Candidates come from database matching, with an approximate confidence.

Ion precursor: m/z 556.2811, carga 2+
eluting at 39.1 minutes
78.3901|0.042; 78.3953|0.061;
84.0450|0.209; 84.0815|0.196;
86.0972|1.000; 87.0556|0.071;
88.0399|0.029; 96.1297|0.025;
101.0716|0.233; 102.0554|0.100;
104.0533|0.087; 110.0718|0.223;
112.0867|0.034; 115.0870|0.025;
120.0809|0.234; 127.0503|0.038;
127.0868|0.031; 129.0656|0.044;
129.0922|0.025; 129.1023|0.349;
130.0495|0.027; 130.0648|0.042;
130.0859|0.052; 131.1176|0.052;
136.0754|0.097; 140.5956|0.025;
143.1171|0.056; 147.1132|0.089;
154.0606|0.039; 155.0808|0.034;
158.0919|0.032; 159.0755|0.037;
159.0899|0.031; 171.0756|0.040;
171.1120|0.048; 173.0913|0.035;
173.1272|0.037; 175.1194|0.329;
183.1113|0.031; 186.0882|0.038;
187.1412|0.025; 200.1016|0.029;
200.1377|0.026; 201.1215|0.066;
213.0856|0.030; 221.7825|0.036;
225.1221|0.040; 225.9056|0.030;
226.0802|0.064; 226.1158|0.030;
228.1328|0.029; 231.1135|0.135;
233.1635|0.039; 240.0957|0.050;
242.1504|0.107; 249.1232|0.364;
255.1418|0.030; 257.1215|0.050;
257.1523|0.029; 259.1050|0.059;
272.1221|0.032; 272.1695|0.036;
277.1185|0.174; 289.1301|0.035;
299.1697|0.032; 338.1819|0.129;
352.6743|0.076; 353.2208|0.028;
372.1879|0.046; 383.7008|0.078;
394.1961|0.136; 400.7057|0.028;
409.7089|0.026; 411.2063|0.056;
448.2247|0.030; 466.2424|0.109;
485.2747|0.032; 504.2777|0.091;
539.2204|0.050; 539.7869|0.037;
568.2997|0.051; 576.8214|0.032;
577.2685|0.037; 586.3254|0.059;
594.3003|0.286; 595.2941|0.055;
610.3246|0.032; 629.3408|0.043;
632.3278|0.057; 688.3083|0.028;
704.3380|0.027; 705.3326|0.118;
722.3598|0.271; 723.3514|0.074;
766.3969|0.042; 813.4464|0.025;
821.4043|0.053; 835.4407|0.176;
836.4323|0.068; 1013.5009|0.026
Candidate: EFLQQQYR
Estimated confidence: 99%
PTMs: none; Elemental formula: C50H74N14O15; Calculated monoisotopic mass: 1110.5458 Da; Precursor mass error: +1.7 ppm; Matched intensity: 50%; Bonds covered: 6 of 7; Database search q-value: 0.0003; Protein match: Mitotic checkpoint serine/threonine-protein kinase BUB1 (BUB1, O43683); Residues: 134-141; Residues whose order the peaks leave open: E1-F2
Interpreted peaks: {"y1": 175.1194, "y2": 338.1819, "y3": 466.2424, "y4": 594.3003, "y5": 722.3598, "y6": 835.4407, "b2": 277.1185, "y1-NH3": 158.0919, "y4-NH3": 577.2685, "y5-NH3": 705.3326, "y6-NH3++": 409.7089, "b2-H2O": 259.1050, "b3-H2O": 372.1879, "a1": 102.0554, "a2": 249.1232, "int LQ": 242.1504, "imm. E-H2O": 84.0450, "imm. L/I": 86.0972, "imm. Q": 101.0716, "imm. R-NH3": 112.0867, "imm. F": 120.0809, "imm. Y": 136.0754}

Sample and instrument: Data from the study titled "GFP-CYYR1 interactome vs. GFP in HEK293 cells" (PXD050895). Organism of origin: Homo sapiens. Experimental condition: strain: HEK293; material: cell lysate; extract: GFP-Trap affinity pull-down. The proteins underwent trypsin digestion. Spectra from Q Exactive HF-X, fragmentation method HCD.